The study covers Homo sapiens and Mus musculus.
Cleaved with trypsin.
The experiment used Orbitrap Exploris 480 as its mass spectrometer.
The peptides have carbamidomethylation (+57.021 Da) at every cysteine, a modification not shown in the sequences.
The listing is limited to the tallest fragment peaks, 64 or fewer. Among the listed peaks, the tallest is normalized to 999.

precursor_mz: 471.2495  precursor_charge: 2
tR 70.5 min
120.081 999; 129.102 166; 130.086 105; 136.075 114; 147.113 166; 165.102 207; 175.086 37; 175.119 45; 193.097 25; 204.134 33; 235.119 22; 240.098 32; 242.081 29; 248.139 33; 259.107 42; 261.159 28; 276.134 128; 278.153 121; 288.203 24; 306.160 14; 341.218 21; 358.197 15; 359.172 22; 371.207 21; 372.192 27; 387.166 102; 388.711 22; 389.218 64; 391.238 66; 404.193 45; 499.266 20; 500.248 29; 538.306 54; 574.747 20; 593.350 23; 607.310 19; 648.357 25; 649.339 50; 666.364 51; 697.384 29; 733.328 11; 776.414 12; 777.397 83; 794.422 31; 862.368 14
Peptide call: FQQFLMK
How sure: very high
Mods: none
Formula: C45H68N10O10S
Precursor mass error: +0.4 ppm
Explained intensity: 72%
Backbone bonds with an ion: 6 of 6
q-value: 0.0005
Neutral mass: 940.484 Da
Peak identities:
ion	m/z
y1	147.113
y2	278.153
y3	391.238
y4	538.306
y5	666.364
y6	794.422
b2	276.134
b3	404.193
y1-H2O	129.102
y1-NH3	130.086
y5-NH3	649.339
y6-NH3	777.397
b2-NH3	259.107
b3-NH3	387.166
a2	248.139
FL internal	261.159
QFL internal	389.218
immonium F	120.081